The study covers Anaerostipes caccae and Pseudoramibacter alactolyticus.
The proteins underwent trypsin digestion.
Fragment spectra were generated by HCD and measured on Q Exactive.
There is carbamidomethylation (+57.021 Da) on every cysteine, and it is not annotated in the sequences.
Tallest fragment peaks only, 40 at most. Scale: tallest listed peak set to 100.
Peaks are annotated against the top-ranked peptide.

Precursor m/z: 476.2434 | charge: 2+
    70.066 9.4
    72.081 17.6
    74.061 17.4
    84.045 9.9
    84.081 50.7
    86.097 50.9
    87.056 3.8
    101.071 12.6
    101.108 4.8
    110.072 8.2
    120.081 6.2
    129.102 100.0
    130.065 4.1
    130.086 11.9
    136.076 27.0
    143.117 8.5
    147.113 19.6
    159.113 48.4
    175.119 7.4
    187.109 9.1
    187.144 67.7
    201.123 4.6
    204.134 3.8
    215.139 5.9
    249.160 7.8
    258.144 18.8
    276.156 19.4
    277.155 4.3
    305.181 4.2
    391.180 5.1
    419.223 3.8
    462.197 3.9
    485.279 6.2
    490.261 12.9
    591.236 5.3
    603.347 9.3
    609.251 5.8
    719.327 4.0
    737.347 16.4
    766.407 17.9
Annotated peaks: a1 (74.061), imm(E-H2O) (84.045), imm(K-NH3) (84.081), imm(L/I) (86.097), imm(K) (101.108), y1-H2O (129.102), y1-NH3 (130.086), y1 (147.113), a2 (187.144), b2 (215.139), y2-H2O (258.144), y2 (276.156), y3 (391.180), internal KW[Dioxidation]D (462.197), y4-H2O (591.236), y4 (609.251), y5 (737.347)
Possible identities:
* TLKW[Dioxidation]DEK (fairly high, 90%)
PTMs: dioxidation on W4 | Theoretical neutral mass: 950.4709 Da | Bonds covered: 5 of 6 | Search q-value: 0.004 | From protein: Glycerol kinase (glpK, E6MJW5) | Position in protein: 196-202 | Taxon: Pseudoramibacter alactolyticus | Neutral mass: 950.472 Da | Residues whose order the peaks leave open: T1-L2